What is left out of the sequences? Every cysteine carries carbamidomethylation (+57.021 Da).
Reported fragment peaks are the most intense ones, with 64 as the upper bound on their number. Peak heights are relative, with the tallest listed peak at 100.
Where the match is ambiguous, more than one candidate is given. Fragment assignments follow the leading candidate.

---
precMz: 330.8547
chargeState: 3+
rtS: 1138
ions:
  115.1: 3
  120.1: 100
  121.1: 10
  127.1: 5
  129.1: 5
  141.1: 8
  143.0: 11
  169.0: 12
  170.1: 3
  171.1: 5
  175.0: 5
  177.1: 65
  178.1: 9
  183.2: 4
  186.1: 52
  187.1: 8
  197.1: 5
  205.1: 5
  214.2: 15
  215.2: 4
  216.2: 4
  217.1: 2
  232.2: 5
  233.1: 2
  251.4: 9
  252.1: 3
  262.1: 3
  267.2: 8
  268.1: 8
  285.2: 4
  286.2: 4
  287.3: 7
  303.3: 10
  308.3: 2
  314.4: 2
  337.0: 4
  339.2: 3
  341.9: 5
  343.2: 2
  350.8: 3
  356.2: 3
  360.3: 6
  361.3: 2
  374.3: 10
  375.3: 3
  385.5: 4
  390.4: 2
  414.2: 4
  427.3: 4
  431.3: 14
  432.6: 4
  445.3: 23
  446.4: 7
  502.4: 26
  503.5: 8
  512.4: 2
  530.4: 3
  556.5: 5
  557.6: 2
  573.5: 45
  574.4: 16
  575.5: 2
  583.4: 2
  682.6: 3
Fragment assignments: y2 = 303.3 | y3 = 360.3 | y4 = 431.3 | y5 = 502.4 | y6 = 573.5 | y6²⁺ = 287.3 | b2 = 205.1 | y2-H2O = 285.2 | y2-NH3 = 286.2 | a2 = 177.1 | immonium F = 120.1 | y5 iso1 = 503.5 | y6 iso1 = 574.4
Best match: GFNVAAAGRK
Confidence in the match: 0.99
Modifications: none; Elemental formula: C43H71N15O12; Calculated mass: 989.5407 Da; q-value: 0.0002; Observed mass: 989.542 Da; Order taken from the database: G1-F2, N3-V4, R9-K10

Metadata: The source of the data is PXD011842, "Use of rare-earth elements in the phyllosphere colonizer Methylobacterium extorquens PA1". The sample was taken from Methylorubrum extorquens PA1. The sample: strain: PA1; material: bacterial cells. Proteins were digested with trypsin. Acquired on Orbitrap Fusion with HCD. Expect fragment mass errors of up to 0.5 m/z.